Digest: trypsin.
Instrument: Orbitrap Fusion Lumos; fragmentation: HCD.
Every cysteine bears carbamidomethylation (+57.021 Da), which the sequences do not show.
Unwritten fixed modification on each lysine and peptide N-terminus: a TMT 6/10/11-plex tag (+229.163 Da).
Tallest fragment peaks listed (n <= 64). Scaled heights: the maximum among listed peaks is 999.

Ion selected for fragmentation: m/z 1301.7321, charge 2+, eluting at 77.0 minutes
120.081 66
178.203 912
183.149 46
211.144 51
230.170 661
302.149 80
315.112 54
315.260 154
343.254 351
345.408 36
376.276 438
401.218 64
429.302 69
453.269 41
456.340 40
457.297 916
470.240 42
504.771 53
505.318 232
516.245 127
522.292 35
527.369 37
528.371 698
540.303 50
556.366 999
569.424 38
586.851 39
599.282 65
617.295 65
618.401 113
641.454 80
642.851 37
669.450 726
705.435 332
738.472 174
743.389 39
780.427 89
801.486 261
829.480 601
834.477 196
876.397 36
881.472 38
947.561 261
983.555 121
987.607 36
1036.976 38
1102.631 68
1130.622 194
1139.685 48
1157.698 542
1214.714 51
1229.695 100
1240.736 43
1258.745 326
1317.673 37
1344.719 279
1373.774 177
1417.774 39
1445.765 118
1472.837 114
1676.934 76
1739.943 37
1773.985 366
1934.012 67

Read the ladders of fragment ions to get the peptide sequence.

The precursor has m/z 1301.7321 and charge 2+, which gives a neutral mass of 2601.450 Da.

y ions in order from the C-terminus, measured from water plus a proton (19.018):
y1 376.276: +357.258 = K(+229.16)
y2 505.318: +129.042 = E
y3 618.401: +113.083 = L/I
y4 705.435: +87.034 = S
y5 834.477: +129.042 = E
y6 947.561: +113.084 = L/I
y8 1157.698: +210.137 = perhaps L/I + P (order unknown)
y9 1258.745: +101.047 = T
y10 1373.774: +115.029 = D
y11 1472.837: +99.063 = V
y13 1676.934: +204.097 = perhaps F + G (order unknown)
y14 1773.985: +97.051 = P
y15 1934.012: +160.027 = C(+57.02)
Last y ion to MH+: 668.44 = a gap, left open

b ladder (N-terminus first), start = proton (1.007):
b1 343.254: +342.247 = L/I with the terminal +229.16
b2 457.297: +114.043 = N
b3 556.366: +99.069 = V
b4 669.450: +113.084 = L/I
b5 829.480: +160.030 = C(+57.02)
b7 983.555: +154.075 = perhaps G + P (order unknown)
b8 1130.622: +147.067 = F
b9 1229.695: +99.073 = V
b10 1344.719: +115.024 = D
b11 1445.765: +101.046 = T

Between the cleavages of b 983.555 and y 1676.934, by the precursor mass: 57.02 = G

From these steps alone: LNVLCPGFVDT{210.137}LESLEK. Leu and Ile weigh the same, so both are written L.

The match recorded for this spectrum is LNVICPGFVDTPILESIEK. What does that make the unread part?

- PI: calculated 210.137, observed 210.137
The peptide's calculated mass is 2601.449 Da.

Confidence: 99%
Matched peaks:
| m/z | ion |
|---|---|
| 556.37 | b3 |
| 457.30 | b2 |
| 669.45 | b4 |
| 528.37 | a3 |
| 230.17 | intact tag |
| 829.48 | b5 |
| 1157.70 | y8 |
| 376.28 | y1 |
| 1773.99 | y14 |
| 343.25 | b1 |
| 705.44 | y4 |
| 1258.75 | y9 |
| 1344.72 | b10 |
| 801.49 | a5 |
| 947.56 | y6 |
| 505.32 | y2 |
| 834.48 | y5 |
| 1130.62 | b8 |
| 1373.77 | y10 |
| 315.26 | a1 |
| 516.25 | int(PGFVD) |
| 983.56 | b7 |
| 1445.77 | b11 |
| 1472.84 | y11 |
| 618.40 | y3 |
| 1229.70 | b9 |
| 641.45 | a4 |
| 302.15 | int(PGF) |
| 1676.93 | y13 |
| 429.30 | a2 |
| 1102.63 | a8 |
| 1934.01 | y15 |
| 120.08 | imm. F |
| 617.30 | int(PGFVDT) |
| 401.22 | int(PGFV) |
| 315.11 | int(CPG) |
| 211.14 | int(PI) |
| 540.30 | int(PILES) |
| 1139.69 | y8-18 |
| 183.15 | int(PI-28) |
| 1240.74 | y9-18 |
| 470.24 | int(VICP) |
| 453.27 | int(PILE) |
| 1417.77 | a11 |